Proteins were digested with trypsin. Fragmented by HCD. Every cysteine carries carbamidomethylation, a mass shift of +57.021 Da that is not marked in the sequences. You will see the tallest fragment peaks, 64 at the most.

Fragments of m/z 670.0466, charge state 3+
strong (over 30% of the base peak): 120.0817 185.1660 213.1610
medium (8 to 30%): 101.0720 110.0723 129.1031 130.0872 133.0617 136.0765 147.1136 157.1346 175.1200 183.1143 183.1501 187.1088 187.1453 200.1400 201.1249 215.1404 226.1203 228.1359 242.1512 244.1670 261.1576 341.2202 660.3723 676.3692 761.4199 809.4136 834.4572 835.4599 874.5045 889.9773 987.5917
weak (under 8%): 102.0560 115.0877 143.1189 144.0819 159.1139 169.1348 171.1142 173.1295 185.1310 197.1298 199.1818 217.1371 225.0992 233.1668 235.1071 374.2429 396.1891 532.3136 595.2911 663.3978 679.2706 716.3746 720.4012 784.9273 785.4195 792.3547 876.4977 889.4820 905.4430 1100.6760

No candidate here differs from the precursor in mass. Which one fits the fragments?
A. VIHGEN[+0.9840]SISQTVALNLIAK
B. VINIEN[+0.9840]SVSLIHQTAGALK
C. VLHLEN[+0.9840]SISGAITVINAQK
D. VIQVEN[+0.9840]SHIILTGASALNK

D, namely VIQVEN[+0.9840]SHIILTGASALNK.

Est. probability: 0.99
Peak assignments:
147.1136,y1+ +K
261.1576,y2+ +N
374.2429,y3+ +L
532.3136,y5+ +SA
660.3723,y7+ +GA
761.4199,y8+ +T
874.5045,y9+ +L
987.5917,y10+ +I
1100.6760,y11+ +I
720.4012,y14++ +N[+0.9840]SH
784.9273,y15++ +E
834.4572,y16++ +V
213.1610,b2+ +VI
341.2202,b3+ +Q
129.1031,y1-H2O+
130.0872,y1-NH3+
889.4820,y17-H2O++
889.9773,y17-NH3++
185.1660,a2+
157.1346,internal AL-CO
185.1310,internal AL
187.1453,internal LT-CO
197.1298,internal LT-H2O
200.1400,internal QV-CO
215.1404,internal LT
225.0992,internal SH
228.1359,internal QV
242.1512,internal IQ
101.0720,imm. Q
102.0560,imm. E
110.0723,imm. H